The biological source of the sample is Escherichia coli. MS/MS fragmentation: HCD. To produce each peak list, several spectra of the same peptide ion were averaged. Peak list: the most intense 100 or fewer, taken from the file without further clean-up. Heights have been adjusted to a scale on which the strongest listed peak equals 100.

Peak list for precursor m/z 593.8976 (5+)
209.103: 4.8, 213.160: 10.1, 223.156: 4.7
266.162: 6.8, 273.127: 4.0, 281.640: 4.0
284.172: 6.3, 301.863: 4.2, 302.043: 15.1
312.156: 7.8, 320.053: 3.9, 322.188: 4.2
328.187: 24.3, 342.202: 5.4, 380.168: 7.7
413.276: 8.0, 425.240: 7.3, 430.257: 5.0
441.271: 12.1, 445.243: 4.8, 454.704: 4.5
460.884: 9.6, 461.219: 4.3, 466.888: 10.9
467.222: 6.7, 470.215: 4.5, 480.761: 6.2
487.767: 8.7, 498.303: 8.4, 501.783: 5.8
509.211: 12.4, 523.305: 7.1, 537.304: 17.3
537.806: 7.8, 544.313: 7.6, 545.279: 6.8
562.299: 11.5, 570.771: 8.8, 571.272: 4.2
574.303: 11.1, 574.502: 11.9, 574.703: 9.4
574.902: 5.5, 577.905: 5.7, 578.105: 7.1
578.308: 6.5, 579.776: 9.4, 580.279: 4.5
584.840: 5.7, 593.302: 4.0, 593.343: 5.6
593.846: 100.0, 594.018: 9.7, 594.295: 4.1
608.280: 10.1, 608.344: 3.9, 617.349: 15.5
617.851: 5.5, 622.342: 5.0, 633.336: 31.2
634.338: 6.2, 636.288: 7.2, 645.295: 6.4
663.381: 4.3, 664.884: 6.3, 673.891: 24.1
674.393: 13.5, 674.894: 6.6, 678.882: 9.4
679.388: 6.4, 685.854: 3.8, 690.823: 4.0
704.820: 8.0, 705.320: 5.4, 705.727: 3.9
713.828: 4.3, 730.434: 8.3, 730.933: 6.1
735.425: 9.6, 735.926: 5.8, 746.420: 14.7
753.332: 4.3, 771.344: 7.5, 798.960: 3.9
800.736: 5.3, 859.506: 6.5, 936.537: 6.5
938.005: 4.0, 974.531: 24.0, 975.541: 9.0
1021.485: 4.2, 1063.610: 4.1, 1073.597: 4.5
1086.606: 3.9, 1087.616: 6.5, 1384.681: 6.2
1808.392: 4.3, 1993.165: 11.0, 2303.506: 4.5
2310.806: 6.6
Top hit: HGGQEVYHIH[Phospho]MHLLGGRPLGPMLAHK - secure
Modified residues: phosphorylation on H10
Elemental formula: C129H202N41O34PS2
Theoretical neutral mass: 2964.4517 Da
Bond coverage: 11 of 25
Source protein: Purine nucleoside phosphoramidase (hinT, P0ACE7)
Order not shown by the fragments: H1-Q4, H10-M11, G15-A24, H25-K26
What each peak is:
ion	m/z
y2-18	266.162
y2	284.172
int(LAH)	322.188
b4	380.168
y8-17^2	425.240
b8^2	454.704
b5	509.211
parent-98^5	574.303
parent-98^5+i	574.502
parent-98^5+2i	574.703
parent-98^5+3i	574.902
a6	580.279
b6	608.280
y12^2	617.349
y12^2+i	617.851
y13^2	673.891
y13^2+i	674.393
y13^2+2i	674.894
y14^2	730.434
y14^2+i	730.933
b7-18	753.332
b7	771.344
y15^2	798.960
b9	1021.485